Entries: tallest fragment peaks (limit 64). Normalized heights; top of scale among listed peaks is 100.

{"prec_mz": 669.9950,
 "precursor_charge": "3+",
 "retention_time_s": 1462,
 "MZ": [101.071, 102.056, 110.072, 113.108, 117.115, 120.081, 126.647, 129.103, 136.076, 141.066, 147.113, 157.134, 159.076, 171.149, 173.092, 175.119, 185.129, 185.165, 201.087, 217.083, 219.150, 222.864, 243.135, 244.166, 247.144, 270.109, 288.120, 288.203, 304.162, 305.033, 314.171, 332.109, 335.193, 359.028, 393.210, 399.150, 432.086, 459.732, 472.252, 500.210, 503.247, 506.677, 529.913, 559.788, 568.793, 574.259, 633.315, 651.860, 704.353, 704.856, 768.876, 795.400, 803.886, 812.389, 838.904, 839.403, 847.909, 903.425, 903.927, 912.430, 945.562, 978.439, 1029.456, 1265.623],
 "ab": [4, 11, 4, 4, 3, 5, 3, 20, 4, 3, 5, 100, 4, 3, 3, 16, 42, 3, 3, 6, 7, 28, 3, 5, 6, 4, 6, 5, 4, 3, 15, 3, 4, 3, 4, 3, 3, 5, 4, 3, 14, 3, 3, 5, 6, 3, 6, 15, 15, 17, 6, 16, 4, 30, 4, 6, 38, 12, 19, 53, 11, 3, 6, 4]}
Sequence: AIEASEAAEQGRPPEHTSK - very high, 99%
Chemical formula: C83H134N26O32
Mass error: -1.3 ppm
Share of listed intensity explained: 71%
Bond coverage: 10 of 18
Protein match: Importin subunit beta-1 (KPNB1, Q14974)
Protein positions: 294-312
Species: Homo sapiens
Observed mass: 2006.963 Da
Fragment matches:
- immonium Q, 101.071
- immonium E, 102.056
- immonium H, 110.072
- y1-H2O, 129.103
- internal AS-H2O, 141.066
- y1, 147.113
- a2, 157.134
- internal AS, 159.076
- internal EA-CO, 173.092
- b2, 185.129
- internal EA, 201.087
- internal SE, 217.083
- internal IE, 243.135
- internal EAS-H2O, 270.109
- internal EAS, 288.120
- b3, 314.171
- y3, 335.193
- y4, 472.252
- y10-H2O^2, 559.788
- y10^2, 568.793
- y11^2, 633.315
- b14^2, 704.353
- b14^2 13C, 704.856
- y7, 795.400
- y15^2, 812.389
- y16-H2O^2, 838.904
- y16-NH3^2, 839.403
- y16^2, 847.909
- y17-H2O^2, 903.425
- y17-H2O^2 13C, 903.927
- y17^2, 912.430
- y11, 1265.623

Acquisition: The sample was prepared from Homo sapiens. Sample conditions: material: kidney tissue; method: LC-MS/MS, Q Exactive HF. Fragmentation technique: HCD.